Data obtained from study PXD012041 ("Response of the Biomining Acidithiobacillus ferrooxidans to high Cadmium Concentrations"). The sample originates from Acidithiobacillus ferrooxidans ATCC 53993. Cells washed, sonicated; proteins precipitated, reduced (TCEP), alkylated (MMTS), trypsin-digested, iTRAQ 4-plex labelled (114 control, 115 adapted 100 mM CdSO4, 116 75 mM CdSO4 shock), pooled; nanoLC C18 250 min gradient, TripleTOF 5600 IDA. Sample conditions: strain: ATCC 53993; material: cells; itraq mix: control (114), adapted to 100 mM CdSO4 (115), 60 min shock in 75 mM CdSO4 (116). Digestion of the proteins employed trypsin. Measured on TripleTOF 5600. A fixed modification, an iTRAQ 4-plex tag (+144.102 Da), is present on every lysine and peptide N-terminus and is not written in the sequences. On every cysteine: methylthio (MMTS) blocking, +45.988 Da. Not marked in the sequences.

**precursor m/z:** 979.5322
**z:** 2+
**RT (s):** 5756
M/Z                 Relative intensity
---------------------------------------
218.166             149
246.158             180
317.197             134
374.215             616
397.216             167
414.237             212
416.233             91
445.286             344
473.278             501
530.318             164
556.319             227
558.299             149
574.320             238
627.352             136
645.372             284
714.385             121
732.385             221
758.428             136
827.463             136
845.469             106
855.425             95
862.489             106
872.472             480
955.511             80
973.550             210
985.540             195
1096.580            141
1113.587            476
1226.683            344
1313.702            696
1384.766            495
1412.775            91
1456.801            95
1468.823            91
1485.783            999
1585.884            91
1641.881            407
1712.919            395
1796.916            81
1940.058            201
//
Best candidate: TAGVTASLQINSLGSPAAR, probability 99%
Molecular formula: C80[13C]3H144N25[15N]O28 | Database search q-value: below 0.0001 | Source protein: Histidine--tRNA ligase (hisS, A0A2W1JZY1) | Species: Acidithiobacillus ferrooxidans | Measured neutral mass: 1957.050 Da
Fragment assignments:
- 558.299: y(6)
- 758.428: y(8)
- 872.472: y(9)
- 985.540: y(10)
- 1113.587: y(11)
- 1226.683: y(12)
- 1313.702: y(13)
- 1384.766: y(14)
- 1485.783: y(15)
- 246.158: b(1)
- 317.197: b(2)
- 374.215: b(3)
- 473.278: b(4)
- 645.372: b(6)
- 845.469: b(8)
- 973.550: b(9)
- 1641.881: b(16)
- 1712.919: b(17)
- 397.216: y(4)-17
- 855.425: y(9)-17
- 1096.580: y(11)-17
- 556.319: b(5)-18
- 627.352: b(6)-18
- 714.385: b(7)-18
- 827.463: b(8)-18
- 218.166: a(1)
- 445.286: a(4)